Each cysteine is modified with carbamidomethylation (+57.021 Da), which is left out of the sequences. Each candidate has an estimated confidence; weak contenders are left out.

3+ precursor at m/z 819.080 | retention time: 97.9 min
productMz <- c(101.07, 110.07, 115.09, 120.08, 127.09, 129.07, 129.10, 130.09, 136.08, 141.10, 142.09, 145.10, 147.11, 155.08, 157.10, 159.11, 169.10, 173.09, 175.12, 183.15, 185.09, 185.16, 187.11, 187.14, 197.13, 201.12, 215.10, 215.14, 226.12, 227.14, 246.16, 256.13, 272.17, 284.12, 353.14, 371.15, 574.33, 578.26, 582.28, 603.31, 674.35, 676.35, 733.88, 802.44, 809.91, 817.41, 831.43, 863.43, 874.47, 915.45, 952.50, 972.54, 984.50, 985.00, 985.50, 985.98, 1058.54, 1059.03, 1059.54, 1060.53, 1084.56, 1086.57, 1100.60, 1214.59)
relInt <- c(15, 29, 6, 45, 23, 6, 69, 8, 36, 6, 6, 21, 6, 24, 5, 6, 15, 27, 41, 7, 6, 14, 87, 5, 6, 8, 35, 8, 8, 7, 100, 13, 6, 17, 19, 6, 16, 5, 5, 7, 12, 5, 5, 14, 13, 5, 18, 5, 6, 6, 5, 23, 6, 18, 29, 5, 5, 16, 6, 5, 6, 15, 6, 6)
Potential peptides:
1. DVSSVELLM(ox)NNHQGIKAEIDAR [very strong, 99%]
Matched intensity: 42%; Bond coverage: 11 of 21; Organism: Homo sapiens; Order taken from the database: D1-V2, S3-V5, E6-L7, L8-N10, N11-H12, G14-I15, E18-D20
Fragment ions: y2 (246.16); a2 (187.11); y1 (175.12); b2 (215.10); Imm-H (110.07); y9 (972.54); y15-CH4SO²⁺ (831.43); b3-H2O (284.12); Imm-Q (101.07); y7 (802.44); y6 (674.35); y5 (603.31); y17²⁺ (984.50); y10 (1100.60); b4-H2O (371.15); y15²⁺ (863.43); y12²⁺ (676.35); y17-CH4SO²⁺ (952.50)

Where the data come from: Sampled organism(s): Homo sapiens. The peptides result from digestion with trypsin. Ion dissociation was performed by HCD.